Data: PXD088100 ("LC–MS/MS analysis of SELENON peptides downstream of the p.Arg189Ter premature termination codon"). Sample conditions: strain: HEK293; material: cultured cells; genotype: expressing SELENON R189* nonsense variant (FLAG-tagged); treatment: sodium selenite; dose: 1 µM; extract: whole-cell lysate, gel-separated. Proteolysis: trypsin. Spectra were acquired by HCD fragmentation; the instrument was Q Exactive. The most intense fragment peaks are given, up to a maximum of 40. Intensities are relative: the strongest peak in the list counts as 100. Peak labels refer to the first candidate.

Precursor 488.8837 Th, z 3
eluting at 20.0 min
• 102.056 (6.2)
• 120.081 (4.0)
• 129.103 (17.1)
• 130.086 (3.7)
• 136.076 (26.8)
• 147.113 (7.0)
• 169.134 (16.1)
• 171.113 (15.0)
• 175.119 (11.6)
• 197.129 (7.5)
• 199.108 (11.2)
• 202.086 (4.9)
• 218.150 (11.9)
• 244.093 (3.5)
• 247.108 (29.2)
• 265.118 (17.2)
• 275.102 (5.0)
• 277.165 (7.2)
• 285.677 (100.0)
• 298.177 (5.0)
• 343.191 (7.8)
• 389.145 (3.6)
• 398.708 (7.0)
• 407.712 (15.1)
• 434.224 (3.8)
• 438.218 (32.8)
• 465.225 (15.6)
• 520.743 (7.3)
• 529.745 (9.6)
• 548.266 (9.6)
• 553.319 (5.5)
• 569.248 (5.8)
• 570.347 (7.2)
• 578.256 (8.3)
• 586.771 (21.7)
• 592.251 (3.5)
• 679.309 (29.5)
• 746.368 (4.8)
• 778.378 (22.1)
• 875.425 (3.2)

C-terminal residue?
That is arginine (R).

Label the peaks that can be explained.
175.119	y1
570.347	y5
285.677	y5++
343.191	y6++
407.712	y7++
465.225	y8++
529.745	y9++
586.771	y10++
553.319	y5-NH3
277.165	y5-NH3++
398.708	y7-H2O++
520.743	y9-H2O++
578.256	y10-NH3++
275.102	b2-H2O
389.145	b3-H2O
102.056	a1
265.118	a2
244.093	internal NE
136.076	immonium Y

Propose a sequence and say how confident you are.
EYNEDEDPAARR, probability 0.99
Likely interfering peptide: TPVMNSEAK (2+), giving y1 147.113, b2 199.108, y2 218.150, b3 298.177, y4 434.224, y5 548.266, y6 679.309, y7 778.378, y8 875.425